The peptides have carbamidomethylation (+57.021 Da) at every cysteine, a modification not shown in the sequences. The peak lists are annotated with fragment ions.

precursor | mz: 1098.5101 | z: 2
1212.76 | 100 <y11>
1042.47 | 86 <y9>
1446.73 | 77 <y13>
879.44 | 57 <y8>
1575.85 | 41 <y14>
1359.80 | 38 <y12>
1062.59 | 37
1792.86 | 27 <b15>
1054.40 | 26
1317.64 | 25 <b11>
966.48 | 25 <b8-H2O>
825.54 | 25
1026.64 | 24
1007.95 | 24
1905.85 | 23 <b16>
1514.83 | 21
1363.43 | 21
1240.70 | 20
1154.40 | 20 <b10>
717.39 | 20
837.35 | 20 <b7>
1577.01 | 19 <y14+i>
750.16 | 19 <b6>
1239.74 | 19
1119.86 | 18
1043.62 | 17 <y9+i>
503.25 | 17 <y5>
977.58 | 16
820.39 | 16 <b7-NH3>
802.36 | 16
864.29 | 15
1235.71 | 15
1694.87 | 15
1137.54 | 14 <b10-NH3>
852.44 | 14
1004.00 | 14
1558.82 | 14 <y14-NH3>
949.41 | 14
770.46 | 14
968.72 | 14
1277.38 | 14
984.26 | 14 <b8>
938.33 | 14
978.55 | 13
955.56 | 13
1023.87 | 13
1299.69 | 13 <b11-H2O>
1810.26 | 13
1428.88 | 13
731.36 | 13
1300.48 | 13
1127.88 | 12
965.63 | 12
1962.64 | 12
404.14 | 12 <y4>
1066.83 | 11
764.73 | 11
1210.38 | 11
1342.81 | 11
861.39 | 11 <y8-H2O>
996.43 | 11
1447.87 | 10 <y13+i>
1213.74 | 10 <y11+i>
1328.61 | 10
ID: DDYNLESFIGYNDFVLGSK
Confidence: almost certain
Molecular formula: C100H142N22O34
Calculated monoisotopic mass: 2195.0059 Da
Precursor error: -0.1 ppm
Bonds covered: 9 of 18
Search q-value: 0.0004
Precursor neutral mass: 2195.006 Da
Peptide ends: one end was not made by the enzyme
Residues the ladder does not order: D1-L5, I9-G10, N12-F14, G17-K19

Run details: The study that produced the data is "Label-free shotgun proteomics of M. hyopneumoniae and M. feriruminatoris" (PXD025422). Organisms in this study: Mesomycoplasma hyopneumoniae 232 and Mycoplasma feriruminatoris. The sample: strain: 232; material: cells; medium: Hayflick medium without glucose with 0.5% sodium pyruvate; time: 48 h growth. The peptides result from digestion with trypsin. Spectra from LTQ Orbitrap Velos, fragmentation method CID. Fragment masses are of low resolution, good to about 0.5 m/z.